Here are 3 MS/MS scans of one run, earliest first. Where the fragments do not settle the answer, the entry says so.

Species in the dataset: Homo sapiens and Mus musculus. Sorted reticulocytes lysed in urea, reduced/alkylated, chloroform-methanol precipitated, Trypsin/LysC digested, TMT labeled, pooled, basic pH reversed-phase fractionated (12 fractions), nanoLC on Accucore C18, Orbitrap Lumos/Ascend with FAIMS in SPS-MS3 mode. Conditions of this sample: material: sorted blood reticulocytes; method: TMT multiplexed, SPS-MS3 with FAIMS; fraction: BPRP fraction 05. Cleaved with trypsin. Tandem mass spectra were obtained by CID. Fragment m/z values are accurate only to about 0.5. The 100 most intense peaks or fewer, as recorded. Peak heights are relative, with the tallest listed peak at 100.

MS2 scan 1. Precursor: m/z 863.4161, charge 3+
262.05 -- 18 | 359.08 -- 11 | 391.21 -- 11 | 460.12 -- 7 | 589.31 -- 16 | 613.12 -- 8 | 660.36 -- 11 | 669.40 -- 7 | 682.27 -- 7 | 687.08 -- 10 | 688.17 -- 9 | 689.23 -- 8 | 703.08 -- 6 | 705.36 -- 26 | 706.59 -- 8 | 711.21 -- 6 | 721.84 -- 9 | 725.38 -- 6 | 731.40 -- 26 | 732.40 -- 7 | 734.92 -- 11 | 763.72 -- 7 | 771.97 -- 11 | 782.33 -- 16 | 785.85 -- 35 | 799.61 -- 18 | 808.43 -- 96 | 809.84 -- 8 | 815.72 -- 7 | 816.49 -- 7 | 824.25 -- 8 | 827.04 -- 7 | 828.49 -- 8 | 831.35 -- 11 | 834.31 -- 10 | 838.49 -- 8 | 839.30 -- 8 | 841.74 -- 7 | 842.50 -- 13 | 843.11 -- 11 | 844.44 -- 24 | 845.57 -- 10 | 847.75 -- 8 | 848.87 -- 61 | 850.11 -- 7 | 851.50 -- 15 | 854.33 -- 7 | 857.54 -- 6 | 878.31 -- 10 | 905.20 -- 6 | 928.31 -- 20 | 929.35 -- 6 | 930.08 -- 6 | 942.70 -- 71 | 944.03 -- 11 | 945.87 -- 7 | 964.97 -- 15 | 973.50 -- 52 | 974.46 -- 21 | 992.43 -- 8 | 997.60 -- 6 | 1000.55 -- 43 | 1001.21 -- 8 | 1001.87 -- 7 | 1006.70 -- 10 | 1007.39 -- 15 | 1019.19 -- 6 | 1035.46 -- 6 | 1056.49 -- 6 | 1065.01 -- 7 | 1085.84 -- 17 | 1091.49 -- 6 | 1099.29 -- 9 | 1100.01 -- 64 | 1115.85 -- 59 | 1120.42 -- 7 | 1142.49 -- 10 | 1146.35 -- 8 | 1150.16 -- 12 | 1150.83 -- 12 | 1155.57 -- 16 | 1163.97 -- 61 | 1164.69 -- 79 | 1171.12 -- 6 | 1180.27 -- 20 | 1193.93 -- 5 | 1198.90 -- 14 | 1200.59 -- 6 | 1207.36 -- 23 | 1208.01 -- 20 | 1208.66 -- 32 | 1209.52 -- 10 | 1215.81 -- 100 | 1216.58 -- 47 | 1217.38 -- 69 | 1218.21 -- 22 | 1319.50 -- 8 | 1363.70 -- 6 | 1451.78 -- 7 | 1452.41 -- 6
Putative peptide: none found
Neutral mass: 2587.226 Da

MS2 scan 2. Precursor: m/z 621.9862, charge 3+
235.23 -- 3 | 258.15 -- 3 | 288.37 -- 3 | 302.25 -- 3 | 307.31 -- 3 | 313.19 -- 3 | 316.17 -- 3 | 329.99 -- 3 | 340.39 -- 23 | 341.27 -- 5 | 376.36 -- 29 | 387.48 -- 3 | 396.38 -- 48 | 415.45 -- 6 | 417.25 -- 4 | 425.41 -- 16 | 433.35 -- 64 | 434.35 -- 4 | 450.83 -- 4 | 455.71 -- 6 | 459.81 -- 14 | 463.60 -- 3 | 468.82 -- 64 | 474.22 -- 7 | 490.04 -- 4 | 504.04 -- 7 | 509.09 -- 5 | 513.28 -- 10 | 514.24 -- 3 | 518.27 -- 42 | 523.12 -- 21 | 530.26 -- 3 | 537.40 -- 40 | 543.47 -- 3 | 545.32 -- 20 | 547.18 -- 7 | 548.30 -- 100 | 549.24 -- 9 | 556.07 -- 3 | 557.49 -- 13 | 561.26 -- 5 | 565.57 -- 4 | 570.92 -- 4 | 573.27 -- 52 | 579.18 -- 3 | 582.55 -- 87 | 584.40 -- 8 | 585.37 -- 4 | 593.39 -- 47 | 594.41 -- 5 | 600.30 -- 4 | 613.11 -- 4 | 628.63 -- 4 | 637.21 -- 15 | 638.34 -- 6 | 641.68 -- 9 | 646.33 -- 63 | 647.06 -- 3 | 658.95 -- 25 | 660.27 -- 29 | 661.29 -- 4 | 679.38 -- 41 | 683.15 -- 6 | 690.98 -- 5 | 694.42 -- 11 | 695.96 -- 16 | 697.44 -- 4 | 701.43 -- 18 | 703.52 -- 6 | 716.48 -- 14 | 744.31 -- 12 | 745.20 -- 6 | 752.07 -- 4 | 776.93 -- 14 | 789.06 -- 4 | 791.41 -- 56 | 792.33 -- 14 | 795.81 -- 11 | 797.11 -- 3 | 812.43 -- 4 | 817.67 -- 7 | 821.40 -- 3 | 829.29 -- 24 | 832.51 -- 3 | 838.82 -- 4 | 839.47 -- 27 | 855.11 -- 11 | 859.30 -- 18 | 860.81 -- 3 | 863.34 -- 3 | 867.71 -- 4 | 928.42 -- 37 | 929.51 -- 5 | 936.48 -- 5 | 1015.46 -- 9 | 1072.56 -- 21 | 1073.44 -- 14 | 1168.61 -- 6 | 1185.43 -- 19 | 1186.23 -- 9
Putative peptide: ASEWVQQVSGLMDGK(tmt) - almost certain, 99%
Mods: a TMT 6/10/11-plex tag on K15
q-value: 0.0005
Neutral mass: 1862.937 Da
Ion assignments: 376.36 = y1, 433.35 = y2, 548.30 = y3, 679.38 = y4, 340.39 = y4++, 425.41 = y6++, 936.48 = y7, 468.82 = y7++, 518.27 = y8++, 582.55 = y9++, 646.33 = y10++, 695.96 = y11++, 789.06 = y12++, 474.22 = b4, 573.27 = b5, 701.43 = b6, 829.29 = b7, 928.42 = b8, 1015.46 = b9, 1072.56 = b10, 593.39 = b11++, 658.95 = b12++, 716.48 = b13++, 459.81 = y7-H2O++, 1168.61 = b11-NH3, 584.40 = b11-H2O++, 545.32 = a5, 434.35 = y2 isotope, 549.24 = y3 isotope, 929.51 = b8 isotope, 1073.44 = b10 isotope

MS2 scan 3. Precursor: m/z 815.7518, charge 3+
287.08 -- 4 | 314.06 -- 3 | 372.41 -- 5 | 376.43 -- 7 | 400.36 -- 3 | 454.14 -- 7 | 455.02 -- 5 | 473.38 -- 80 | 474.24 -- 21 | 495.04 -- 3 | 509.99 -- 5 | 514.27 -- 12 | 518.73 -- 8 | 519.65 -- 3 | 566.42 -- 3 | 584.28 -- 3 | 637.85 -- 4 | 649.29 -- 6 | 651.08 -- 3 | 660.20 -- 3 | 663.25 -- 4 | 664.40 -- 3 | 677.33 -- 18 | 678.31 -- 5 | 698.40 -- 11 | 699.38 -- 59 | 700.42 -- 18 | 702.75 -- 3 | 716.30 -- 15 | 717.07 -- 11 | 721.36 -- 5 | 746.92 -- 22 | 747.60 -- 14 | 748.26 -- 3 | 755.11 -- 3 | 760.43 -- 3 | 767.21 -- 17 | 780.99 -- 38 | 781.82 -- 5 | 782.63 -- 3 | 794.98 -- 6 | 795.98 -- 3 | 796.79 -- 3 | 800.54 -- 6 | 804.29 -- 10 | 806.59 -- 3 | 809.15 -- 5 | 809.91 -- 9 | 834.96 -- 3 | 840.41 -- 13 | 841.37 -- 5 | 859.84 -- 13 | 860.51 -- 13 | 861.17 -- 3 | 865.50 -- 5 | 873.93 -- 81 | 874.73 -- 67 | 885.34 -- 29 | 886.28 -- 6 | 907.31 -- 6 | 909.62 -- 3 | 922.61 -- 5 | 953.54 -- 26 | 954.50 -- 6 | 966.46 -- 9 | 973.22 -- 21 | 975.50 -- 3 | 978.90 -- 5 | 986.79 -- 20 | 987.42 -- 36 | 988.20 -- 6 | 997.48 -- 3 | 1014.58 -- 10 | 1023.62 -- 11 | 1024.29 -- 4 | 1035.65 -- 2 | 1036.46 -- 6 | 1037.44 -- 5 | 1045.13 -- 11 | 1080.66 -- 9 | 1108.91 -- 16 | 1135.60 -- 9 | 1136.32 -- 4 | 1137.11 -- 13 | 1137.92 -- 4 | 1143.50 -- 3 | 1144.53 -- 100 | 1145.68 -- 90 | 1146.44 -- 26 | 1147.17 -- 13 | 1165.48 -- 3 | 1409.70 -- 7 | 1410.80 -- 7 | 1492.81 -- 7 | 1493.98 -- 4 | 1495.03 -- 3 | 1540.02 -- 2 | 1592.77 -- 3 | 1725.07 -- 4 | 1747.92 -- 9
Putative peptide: no confident match
Neutral mass: 2444.234 Da